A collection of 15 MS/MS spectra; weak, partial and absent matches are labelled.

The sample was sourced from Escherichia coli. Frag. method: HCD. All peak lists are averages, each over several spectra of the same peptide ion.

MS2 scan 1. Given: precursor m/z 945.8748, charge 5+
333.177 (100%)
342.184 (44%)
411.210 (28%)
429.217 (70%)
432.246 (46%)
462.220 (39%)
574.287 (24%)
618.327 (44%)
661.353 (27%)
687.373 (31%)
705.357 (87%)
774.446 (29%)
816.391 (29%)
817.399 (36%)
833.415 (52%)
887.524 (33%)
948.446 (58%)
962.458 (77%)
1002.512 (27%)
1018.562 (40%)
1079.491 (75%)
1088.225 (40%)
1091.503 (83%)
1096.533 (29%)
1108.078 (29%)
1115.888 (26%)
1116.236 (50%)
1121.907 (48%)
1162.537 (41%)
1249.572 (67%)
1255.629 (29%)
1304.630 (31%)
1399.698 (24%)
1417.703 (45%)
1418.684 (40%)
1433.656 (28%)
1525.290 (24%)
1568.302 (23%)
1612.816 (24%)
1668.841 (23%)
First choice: PMLSPQAELELLETDERLDALLERLEAGETLSAEEQSWVDAK [probable, 90%]
Formula: C204H330N52O74S
Backbone bonds with an ion: 14 of 41
Labelled peaks: y3 at 333.177, y4 at 432.246, y5 at 618.327, y6 at 705.357, y7 at 833.415, y8 at 962.458, y9 at 1091.503, y10 at 1162.537, y11 at 1249.572, b3 at 342.184, b4 at 429.217, b10 at 1096.533, b29^3+ at 1088.225, b30^3+ at 1121.907, y7-NH3 at 816.391, b4-H2O at 411.210

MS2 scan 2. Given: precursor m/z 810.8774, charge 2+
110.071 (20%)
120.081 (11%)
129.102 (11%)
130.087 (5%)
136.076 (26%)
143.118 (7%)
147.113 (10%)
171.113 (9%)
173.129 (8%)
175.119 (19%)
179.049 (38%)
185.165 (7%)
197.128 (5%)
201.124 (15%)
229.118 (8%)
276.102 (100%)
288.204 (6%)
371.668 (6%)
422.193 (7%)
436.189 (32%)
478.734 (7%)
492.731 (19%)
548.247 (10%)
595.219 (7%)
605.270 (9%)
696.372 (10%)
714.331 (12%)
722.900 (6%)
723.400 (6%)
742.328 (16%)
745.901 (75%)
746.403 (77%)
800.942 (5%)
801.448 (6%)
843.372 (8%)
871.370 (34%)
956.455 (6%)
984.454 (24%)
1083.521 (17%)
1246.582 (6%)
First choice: Q[Gln->pyro-Glu]LAHDGHELVYVPC[Carbamidomethyl] [confident, 99%]
Formula: C72H105N19O22S
Backbone bonds with an ion: 9 of 13
Labelled peaks: y1 at 179.049, y2 at 276.102, b5 at 548.247, b6 at 605.270, b7 at 742.328, b7^2+ at 371.668, b8 at 871.370, b8^2+ at 436.189, b9 at 984.454, b9^2+ at 492.731, b10 at 1083.521, b11 at 1246.582, a2 at 197.128, a7 at 714.331, a8 at 843.372, a9 at 956.455, H immonium at 110.071, Y immonium at 136.076

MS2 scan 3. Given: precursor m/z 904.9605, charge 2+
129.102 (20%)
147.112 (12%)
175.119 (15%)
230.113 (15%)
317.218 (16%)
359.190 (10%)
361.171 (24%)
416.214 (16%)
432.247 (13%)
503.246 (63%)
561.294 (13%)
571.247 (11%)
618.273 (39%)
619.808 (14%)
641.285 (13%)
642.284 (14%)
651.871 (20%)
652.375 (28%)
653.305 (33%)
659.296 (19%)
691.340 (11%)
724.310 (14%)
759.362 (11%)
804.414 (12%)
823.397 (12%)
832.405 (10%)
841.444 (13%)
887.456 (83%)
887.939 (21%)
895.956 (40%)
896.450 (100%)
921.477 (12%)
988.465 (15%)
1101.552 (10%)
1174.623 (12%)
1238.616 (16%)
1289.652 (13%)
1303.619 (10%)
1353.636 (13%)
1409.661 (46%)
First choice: QTLIDHLNQKN[Deamidated]SGPDK [confident, 98%]
Formula: C76H125N23O28
Backbone bonds with an ion: 10 of 15
Labelled peaks: y1 at 147.112, y3 at 359.190, y4 at 416.214, y5 at 503.246, y6 at 618.273, y9 at 988.465, y10 at 1101.552, y11 at 1238.616, y11^2+ at 619.808, y12 at 1353.636, b2 at 230.113, y1-H2O at 129.102, b6-NH3 at 691.340, b10-NH3 at 1174.623, b11-NH3 at 1289.652, b15-NH3^2+ at 823.397, prec-H2O^2+ at 895.956, prec-NH3^2+ at 896.450

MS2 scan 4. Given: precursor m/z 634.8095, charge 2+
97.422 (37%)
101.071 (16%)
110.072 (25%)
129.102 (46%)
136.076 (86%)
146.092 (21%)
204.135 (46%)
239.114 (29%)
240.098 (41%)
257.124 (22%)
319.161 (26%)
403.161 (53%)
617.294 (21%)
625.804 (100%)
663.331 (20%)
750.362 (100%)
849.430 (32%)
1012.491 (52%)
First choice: QQYVSSEKDGK [confident, 99%]
Formula: C53H85N15O21
Backbone bonds with an ion: 6 of 10
Labelled peaks: y2 at 204.135, y3 at 319.161, y6 at 663.331, y7 at 750.362, y8 at 849.430, y9 at 1012.491, b2 at 257.124, y1-H2O at 129.102, b2-H2O at 239.114, b2-NH3 at 240.098, b3-NH3 at 403.161, a1 at 101.071, prec-H2O^2+ at 625.804, Y immonium at 136.076

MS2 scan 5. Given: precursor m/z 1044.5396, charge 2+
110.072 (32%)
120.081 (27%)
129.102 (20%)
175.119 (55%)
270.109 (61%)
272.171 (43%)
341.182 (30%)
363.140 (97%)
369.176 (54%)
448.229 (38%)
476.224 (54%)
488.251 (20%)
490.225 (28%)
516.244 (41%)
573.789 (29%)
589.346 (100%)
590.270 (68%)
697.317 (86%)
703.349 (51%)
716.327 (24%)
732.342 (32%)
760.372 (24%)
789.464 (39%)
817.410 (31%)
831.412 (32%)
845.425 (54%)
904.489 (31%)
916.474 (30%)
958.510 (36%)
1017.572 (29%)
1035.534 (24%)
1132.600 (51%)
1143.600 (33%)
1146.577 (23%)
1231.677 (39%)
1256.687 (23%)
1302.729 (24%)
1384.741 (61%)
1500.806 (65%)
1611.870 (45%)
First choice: Q[Gln->pyro-Glu]NHIN[Deamidated]LGAIQVVVLDEADR [probable, 85%]; or Q[Gln->pyro-Glu]N[Deamidated]HINLGAIQVVVLDEADR [unlikely, 15%]
Formula: C90H146N26O31
Backbone bonds with an ion: 9 of 18
Labelled peaks (best match): y1 at 175.119, y4 at 490.225, y7 at 817.410, y8 at 916.474, y10 at 1143.600, y11 at 1256.687, y13 at 1384.741, b3 at 363.140, b4 at 476.224, a4 at 448.229, prec-H2O^2+ at 1035.534, H immonium at 110.072

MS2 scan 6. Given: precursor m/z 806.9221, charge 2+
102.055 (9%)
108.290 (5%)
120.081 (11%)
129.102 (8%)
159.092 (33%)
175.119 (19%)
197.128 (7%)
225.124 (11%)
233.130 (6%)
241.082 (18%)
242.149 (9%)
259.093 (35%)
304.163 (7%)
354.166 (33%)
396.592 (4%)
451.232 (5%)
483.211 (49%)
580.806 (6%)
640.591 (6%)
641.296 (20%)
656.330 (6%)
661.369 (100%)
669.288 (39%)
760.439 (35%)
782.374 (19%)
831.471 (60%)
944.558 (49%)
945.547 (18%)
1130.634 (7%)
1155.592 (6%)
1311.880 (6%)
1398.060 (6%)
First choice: Q[Gln->pyro-Glu]LEEWLAVPLFER [confident, 99%]
Formula: C77H113N17O21
Backbone bonds with an ion: 10 of 12
Labelled peaks: y1 at 175.119, y2 at 304.163, y3 at 451.232, y5 at 661.369, y6 at 760.439, y7 at 831.471, y8 at 944.558, y9 at 1130.634, b2 at 225.124, b3 at 354.166, b4 at 483.211, b5 at 669.288, b6 at 782.374, a2 at 197.128, a5 at 641.296, internal EE-H2O at 241.082, internal EE at 259.093, E immonium at 102.055, F immonium at 120.081, W immonium at 159.092, y8 M+1 at 945.547

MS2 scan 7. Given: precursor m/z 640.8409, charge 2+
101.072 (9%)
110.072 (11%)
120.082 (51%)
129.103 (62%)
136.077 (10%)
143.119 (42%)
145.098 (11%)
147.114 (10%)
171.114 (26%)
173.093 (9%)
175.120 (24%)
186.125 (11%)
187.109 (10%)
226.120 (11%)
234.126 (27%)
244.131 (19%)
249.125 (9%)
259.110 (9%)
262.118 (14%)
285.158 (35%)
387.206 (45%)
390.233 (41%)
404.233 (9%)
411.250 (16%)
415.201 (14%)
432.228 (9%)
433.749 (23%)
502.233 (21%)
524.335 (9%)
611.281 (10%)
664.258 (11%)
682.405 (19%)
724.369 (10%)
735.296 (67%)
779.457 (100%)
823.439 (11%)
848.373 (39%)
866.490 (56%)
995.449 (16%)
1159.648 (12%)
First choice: Q[Gln->pyro-Glu]FGVSPGTIHVR [confident, 99%]
Formula: C58H89N17O16
Backbone bonds with an ion: 7 of 11
Labelled peaks: y1 at 175.120, y3 at 411.250, y4 at 524.335, y6 at 682.405, y7 at 779.457, y7^2+ at 390.233, y8 at 866.490, y8^2+ at 433.749, b2 at 259.110, b4 at 415.201, b5 at 502.233, a4 at 387.206, internal VS at 187.109, internal GVS-H2O at 226.120, internal GVS at 244.131, H immonium at 110.072, F immonium at 120.082

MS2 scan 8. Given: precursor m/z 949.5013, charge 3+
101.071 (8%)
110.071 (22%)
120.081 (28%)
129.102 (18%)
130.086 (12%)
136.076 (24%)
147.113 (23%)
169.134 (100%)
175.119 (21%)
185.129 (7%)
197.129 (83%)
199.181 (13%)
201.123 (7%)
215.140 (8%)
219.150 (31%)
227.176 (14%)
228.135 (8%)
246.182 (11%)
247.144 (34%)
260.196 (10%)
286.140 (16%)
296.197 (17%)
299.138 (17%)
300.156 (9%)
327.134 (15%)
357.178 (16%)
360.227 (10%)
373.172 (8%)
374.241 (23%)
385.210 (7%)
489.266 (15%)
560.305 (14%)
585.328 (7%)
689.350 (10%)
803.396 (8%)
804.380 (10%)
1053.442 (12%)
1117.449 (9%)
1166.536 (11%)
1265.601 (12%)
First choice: PVVSDGLVLIHTSN[Deamidated]GQLQALNEADGAVK [likely, 70%]; or PVVSDGLVLIHTSNGQLQALN[Deamidated]EADGAVK [unlikely, 15%]
Labelled peaks (best match): y1 at 147.113, y2 at 246.182, y4 at 374.241, y5 at 489.266, y6 at 560.305, y7 at 689.350, y8 at 803.396, b2 at 197.129, b3 at 296.197, y1-H2O at 129.102, y1-NH3 at 130.086, a2 at 169.134, internal AL at 185.129, internal LI-CO at 199.181, internal LI at 227.176, internal LN at 228.135, internal DGL at 286.140, internal LNE at 357.178, internal SDGL at 373.172, internal DGLV at 385.210, Q immonium at 101.071, H immonium at 110.071

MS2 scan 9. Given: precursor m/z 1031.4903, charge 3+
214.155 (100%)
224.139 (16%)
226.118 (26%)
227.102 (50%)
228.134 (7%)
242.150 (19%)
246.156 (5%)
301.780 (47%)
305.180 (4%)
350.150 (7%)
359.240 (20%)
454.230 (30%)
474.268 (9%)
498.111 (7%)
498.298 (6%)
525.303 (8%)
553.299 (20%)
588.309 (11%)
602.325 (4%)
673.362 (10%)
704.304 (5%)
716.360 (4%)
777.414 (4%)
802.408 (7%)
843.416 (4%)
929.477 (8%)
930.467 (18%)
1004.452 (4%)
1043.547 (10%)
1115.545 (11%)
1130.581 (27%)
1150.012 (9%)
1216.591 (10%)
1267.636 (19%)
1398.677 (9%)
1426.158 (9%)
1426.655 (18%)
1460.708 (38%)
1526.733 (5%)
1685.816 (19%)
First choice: QIPELNVYQC[Carbamidomethyl]GTYQMHSLQEAQDIAR [confident, 99%]
Formula: C132H206N38O44S2
Backbone bonds with an ion: 15 of 25
Labelled peaks: y2 at 246.156, y3 at 359.240, y4 at 474.268, y5 at 602.325, y6 at 673.362, y7 at 802.408, y8 at 930.467, y9 at 1043.547, y10 at 1130.581, y11 at 1267.636, y12 at 1398.677, y13 at 1526.733, y17^2+ at 1004.452, y19^2+ at 1150.012, y24^2+ at 1426.158, b2 at 242.150, b2-H2O at 224.139, b7-NH3 at 777.414, a2 at 214.155, internal PE at 227.102, internal LN at 228.134, internal PELN at 454.230, internal PELNV at 553.299, internal PELNVY at 716.360, y24^2+ M+1 at 1426.655

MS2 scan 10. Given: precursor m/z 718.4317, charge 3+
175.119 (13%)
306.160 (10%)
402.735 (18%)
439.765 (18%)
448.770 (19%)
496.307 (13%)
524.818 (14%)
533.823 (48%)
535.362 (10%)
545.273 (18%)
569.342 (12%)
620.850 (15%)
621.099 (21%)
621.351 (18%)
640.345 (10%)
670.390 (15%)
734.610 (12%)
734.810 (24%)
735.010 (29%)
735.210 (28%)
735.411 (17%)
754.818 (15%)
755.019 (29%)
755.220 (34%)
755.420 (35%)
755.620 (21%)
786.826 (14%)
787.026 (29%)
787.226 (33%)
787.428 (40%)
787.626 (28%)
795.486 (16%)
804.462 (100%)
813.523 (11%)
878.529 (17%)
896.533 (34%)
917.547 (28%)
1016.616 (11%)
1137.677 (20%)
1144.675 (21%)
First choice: QGLRVAVATIGAVLPGDFKIK [probable, 90%]
Formula: C99H169N27O26
Backbone bonds with an ion: 8 of 20
Labelled peaks: y4 at 535.362, y7 at 804.462, y7^2+ at 402.735, y8 at 917.547, y9 at 1016.616, y11 at 1144.675, b8 at 795.486, b9 at 896.533, b9^2+ at 448.770, b11^2+ at 533.823, b12 at 1137.677, b12^2+ at 569.342, b9-H2O at 878.529, b9-H2O^2+ at 439.765, b10-H2O^2+ at 496.307, b11-H2O^2+ at 524.818, internal PGDFK at 545.273

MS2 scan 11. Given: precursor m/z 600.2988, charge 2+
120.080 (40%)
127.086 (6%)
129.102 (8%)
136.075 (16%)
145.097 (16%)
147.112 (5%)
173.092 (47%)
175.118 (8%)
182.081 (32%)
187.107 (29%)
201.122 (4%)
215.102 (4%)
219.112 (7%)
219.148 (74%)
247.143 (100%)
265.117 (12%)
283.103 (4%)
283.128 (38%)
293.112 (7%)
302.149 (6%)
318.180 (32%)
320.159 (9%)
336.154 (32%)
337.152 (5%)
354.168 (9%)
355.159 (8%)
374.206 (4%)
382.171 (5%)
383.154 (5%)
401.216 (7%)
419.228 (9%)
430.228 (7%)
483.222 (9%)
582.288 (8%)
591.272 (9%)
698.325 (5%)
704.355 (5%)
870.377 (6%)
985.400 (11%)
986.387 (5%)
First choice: Q[Gln->pyro-Glu]N[Deamidated]GVLISN[Deamidated]GQGK [probable, 90%]
Formula: C50H82N14O20
Backbone bonds with an ion: 4 of 11
Labelled peaks: y1 at 147.112, y6 at 591.272, y7 at 704.355, b4 at 383.154, y1-H2O at 129.102, y2-NH3 at 187.107, a4 at 355.159

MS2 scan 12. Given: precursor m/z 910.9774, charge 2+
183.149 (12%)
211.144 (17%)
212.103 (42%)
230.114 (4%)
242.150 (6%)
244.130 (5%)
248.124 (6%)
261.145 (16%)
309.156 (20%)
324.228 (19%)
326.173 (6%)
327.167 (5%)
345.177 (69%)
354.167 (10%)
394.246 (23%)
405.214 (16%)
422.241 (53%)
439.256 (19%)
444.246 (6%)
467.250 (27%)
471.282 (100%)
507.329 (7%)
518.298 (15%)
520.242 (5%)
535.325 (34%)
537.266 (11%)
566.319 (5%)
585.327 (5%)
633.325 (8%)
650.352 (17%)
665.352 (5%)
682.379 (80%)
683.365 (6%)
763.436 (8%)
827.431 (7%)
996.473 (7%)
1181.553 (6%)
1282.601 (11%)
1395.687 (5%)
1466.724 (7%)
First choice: QLIALTNAGFMSYVHR [probable, 90%]
Formula: C82H129N23O22S
Backbone bonds with an ion: 6 of 15
Labelled peaks: y8 at 996.473, y10 at 1181.553, y11 at 1282.601, y12 at 1395.687, y13 at 1466.724, b2 at 242.150

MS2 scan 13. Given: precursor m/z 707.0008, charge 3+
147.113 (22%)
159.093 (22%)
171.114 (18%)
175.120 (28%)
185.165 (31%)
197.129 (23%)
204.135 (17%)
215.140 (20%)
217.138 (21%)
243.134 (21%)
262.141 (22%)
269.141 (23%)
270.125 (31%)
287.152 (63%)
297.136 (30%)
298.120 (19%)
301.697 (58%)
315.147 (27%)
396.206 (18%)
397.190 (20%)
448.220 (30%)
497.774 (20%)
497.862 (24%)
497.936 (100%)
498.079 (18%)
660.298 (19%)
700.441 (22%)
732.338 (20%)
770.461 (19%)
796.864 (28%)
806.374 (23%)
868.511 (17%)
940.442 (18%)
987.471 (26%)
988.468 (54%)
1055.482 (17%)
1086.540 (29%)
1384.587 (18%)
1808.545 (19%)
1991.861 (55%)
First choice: QWVIEDN[Deamidated]FVNGRPDWDK [probable, 85%]; or QWVIEDNFVN[Deamidated]GRPDWDK [unlikely, 15%]
Formula: C96H135N25O30
Backbone bonds with an ion: 9 of 16
Labelled peaks (best match): y1 at 147.113, y2 at 262.141, y3 at 448.220, y5 at 660.298, y8 at 987.471, y9 at 1086.540, y12^2+ at 732.338, y13^2+ at 796.864, b2 at 315.147, b2-H2O at 297.136, b2-NH3 at 298.120, b3-H2O at 396.206, b3-NH3 at 397.190, a2 at 287.152, W immonium at 159.093

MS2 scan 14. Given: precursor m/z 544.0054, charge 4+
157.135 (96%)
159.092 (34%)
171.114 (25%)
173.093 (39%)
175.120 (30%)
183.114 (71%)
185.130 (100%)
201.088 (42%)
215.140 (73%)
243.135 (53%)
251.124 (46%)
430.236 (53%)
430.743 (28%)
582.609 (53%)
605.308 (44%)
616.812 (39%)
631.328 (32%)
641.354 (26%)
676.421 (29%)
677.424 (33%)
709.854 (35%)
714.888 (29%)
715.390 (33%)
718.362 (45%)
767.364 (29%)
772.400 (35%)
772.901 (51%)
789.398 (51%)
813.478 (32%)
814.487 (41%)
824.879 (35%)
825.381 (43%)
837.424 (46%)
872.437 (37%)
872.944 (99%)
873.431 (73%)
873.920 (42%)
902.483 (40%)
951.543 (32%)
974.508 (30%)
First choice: QVEAPDDWHRGNYPWFR [probable, 90%]
Formula: C100H133N29O27
Backbone bonds with an ion: 6 of 16
Labelled peaks: y1 at 175.120, y9^2+ at 616.812, y10^2+ at 709.854, y11^2+ at 767.364, y12^2+ at 824.879, y13^3+ at 582.609, W immonium at 159.092, y12^2+ M+1 at 825.381

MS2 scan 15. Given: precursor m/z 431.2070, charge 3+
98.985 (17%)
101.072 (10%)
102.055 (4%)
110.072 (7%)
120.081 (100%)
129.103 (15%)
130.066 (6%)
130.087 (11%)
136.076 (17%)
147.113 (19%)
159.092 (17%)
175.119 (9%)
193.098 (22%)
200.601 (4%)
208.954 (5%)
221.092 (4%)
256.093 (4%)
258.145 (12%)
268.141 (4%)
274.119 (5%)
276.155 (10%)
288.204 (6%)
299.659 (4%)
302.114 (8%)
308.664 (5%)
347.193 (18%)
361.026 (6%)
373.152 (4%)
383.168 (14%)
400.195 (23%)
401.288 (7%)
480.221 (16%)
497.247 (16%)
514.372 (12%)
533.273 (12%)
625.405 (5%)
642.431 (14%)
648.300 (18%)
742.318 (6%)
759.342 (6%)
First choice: QRDPFDWAEK [confident, 99%]
Formula: C58H82N16O18
Backbone bonds with an ion: 7 of 9
Labelled peaks: y1 at 147.113, y2 at 276.155, y3 at 347.193, y4 at 533.273, y5 at 648.300, b3 at 400.195, b3^2+ at 200.601, b4 at 497.247, b6 at 759.342, y1-H2O at 129.103, y1-NH3 at 130.087, y2-H2O at 258.145, b2-NH3 at 268.141, b3-NH3 at 383.168, b4-NH3 at 480.221, b6-NH3 at 742.318, a1 at 101.072, internal DW-CO at 274.119, internal DW at 302.114, internal DWA at 373.152, E immonium at 102.055, F immonium at 120.081, W immonium at 159.092